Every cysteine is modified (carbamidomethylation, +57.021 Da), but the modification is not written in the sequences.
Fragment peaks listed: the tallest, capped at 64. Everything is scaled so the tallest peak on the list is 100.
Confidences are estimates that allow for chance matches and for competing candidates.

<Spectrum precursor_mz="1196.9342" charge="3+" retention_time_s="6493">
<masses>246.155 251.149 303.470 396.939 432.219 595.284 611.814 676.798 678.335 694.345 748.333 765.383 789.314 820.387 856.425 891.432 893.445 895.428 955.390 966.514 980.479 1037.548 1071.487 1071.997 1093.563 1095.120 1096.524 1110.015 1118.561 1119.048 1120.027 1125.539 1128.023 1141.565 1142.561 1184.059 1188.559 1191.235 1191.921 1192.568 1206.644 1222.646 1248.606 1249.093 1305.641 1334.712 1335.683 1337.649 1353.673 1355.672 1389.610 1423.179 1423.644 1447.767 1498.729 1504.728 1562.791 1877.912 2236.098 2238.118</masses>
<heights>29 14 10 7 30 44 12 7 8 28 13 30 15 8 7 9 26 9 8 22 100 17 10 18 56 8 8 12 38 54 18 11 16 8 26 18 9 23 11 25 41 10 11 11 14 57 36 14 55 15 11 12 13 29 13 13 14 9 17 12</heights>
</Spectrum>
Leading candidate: TPEKKPDAVAANMPGGFSNNDIQLLSQAVYGEAR
Match confidence: 0.99
Modified residues: none | Explained intensity: 72% | Bond coverage: 17 of 33 | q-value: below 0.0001 | Taxon: Bacillus atrophaeus | Precursor neutral mass: 3587.781 Da | Order not fixed by the main ion series: T1-V9, A11-N12, P14-F17, S18-N20, G31-E32, A33-R34
Peak identities:
mz,ion
246.155,y2
432.219,y4
595.284,y5
611.814,b12^2
694.345,y6
765.383,y7
856.425,b17^2
891.432,b18-17^2
893.445,y8
966.514,b9
980.479,y9
1037.548,b10
1071.487,b21^2
1071.997,b21^2 iso1
1093.563,y10
1110.015,y21-17^2
1118.561,y21^2
1119.048,b22-18^2
1128.023,b22^2
1184.059,y22^2
1191.235,p-17^3
1206.644,y11
1222.646,b12
1248.606,b24^2
1334.712,y12
1335.683,b13-18
1353.673,b13
1447.767,y13
1562.791,y14
1877.912,y17
2236.098,y21

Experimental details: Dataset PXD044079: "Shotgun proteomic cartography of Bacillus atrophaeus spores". Sample source (organism): Bacillus atrophaeus ATCC 9372. Proteolytic enzyme: trypsin. MS used: Q Exactive HF.